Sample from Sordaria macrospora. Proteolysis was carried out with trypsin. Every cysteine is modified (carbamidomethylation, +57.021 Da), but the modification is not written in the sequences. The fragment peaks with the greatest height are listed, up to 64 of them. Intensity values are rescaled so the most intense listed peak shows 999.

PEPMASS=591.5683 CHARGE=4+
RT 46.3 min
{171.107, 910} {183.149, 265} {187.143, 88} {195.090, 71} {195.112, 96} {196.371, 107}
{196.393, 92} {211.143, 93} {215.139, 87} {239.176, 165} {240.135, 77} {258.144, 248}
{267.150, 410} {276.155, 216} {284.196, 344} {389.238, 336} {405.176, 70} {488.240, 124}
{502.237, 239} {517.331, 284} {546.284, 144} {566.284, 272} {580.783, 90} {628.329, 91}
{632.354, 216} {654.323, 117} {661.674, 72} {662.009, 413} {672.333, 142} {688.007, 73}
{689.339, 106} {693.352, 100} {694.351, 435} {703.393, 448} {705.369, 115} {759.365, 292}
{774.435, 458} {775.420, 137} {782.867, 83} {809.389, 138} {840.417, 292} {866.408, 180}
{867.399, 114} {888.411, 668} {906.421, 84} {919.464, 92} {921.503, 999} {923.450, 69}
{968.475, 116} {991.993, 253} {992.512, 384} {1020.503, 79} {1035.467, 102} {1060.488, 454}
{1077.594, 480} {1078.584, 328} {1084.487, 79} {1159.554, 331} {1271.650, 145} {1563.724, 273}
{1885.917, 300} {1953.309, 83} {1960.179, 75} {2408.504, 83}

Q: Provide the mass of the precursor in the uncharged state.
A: Subtract 1.00728 from the m/z and multiply the result by 4: 2362.244 Da.

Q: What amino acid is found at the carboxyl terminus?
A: Lysine [K].

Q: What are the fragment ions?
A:
mz,ion
276.155,y2
389.238,y3
517.331,y4
632.354,y5
703.393,y6
774.435,y7
921.503,y8
1077.594,y10
1271.650,y12
991.993,y19 2+
661.674,y19 3+
284.196,b3
672.333,b14 2+
258.144,y2-H2O
405.176,int(PGSY)

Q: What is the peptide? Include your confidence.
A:
#1 GILPPGSYGLHGHGVFAADKLEK (confidence 99%)

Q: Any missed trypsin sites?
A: The enzyme failed to cut after K20, giving a count of 1.

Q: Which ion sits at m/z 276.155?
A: The ion observed at m/z 276.155 is y2. It represents the last 2 residues (EK), charge 1+.

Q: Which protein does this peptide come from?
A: Altered inheritance of mitochondria protein 21 (SMACR_03393, A0A8S8ZTY2), residues 231 to 253.

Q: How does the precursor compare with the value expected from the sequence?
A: Taking 591.5681 as the calculated m/z, the error equals +0.3 ppm.